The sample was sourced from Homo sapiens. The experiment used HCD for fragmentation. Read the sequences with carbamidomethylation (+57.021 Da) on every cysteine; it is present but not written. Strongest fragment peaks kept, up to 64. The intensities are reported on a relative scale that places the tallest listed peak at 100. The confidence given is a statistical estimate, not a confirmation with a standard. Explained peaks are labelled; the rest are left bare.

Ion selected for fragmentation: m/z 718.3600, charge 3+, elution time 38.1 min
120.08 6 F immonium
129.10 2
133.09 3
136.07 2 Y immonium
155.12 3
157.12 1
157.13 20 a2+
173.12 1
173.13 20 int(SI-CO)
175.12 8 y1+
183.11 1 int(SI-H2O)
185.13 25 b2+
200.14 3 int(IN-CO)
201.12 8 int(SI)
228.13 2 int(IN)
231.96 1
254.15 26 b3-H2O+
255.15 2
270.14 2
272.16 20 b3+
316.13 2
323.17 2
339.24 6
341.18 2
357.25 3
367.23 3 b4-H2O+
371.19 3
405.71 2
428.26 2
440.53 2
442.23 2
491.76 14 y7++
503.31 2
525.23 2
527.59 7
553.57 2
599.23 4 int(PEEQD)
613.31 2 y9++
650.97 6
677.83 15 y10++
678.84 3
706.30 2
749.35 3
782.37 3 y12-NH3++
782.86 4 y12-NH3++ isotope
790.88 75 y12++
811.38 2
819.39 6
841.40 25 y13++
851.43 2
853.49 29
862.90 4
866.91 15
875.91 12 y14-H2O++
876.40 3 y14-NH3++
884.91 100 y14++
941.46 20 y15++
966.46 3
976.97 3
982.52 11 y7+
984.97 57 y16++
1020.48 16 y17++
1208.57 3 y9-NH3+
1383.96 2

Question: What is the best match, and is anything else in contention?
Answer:
* LASISTPEEQDFINNRYR - high, 99%

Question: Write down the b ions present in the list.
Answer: b2 and b3.

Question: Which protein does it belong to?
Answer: Brevican core protein (BCAN, Q96GW7), residues 723 to 740.